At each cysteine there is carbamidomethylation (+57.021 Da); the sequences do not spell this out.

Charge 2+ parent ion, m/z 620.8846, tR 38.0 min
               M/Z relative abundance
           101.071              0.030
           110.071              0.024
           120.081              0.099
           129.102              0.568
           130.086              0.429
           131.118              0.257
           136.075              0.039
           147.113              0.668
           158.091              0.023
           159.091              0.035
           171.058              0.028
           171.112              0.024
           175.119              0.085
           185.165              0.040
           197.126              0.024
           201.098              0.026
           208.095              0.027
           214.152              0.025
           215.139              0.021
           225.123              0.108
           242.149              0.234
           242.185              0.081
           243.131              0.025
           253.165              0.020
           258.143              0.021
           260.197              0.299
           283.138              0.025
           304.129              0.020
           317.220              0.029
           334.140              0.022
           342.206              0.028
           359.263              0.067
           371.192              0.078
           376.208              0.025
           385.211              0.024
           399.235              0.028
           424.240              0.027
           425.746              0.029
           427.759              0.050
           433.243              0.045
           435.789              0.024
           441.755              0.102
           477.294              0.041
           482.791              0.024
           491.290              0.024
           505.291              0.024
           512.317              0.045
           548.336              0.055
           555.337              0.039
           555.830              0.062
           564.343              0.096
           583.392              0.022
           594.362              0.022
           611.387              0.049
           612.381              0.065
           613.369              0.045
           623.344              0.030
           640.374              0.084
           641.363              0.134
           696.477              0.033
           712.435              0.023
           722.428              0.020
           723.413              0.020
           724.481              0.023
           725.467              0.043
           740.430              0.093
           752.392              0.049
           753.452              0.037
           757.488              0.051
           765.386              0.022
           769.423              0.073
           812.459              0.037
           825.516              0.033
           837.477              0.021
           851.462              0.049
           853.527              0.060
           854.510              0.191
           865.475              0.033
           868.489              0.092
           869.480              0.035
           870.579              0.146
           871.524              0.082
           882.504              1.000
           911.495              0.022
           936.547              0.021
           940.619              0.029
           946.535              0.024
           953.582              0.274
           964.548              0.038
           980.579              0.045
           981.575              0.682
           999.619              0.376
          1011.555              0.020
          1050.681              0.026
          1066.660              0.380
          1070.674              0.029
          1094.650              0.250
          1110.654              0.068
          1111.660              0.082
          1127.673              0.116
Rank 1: LQEIRLEVLK
Probability: 99%
Modified residues: none | Formula: C56H101N15O16 | Precursor neutral mass: 1239.755 Da | Residues whose order the peaks leave open: none
Annotated peaks: 147.11 y1 | 260.20 y2 | 359.26 y3 | 757.49 y6 | 870.58 y7 | 435.79 y7^2 | 999.62 y8 | 1127.67 y9 | 564.34 y9^2 | 242.15 b2 | 371.19 b3 | 640.37 b5 | 753.45 b6 | 882.50 b7 | 441.76 b7^2 | 981.58 b8 | 491.29 b8^2 | 1094.65 b9 | 129.10 y1-18 | 130.09 y1-17 | 242.19 y2-18 | 1110.65 y9-17 | 555.34 y9-18^2 | 555.83 y9-17^2 | 225.12 b2-17 | 623.34 b5-17 | 865.48 b7-17 | 433.24 b7-17^2 | 964.55 b8-17 | 214.15 a2 | 725.47 a6 | 854.51 a7 | 953.58 a8 | 1066.66 a9 | 612.38 p-17^2 | 399.24 internal EIR | 512.32 internal EIRL | 101.07 imm. Q | 1111.66 y9-17 isotope

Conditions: Conditions of this sample: run type: standard. Acquired with HCD fragmentation. These are synthetic peptides, not a digest.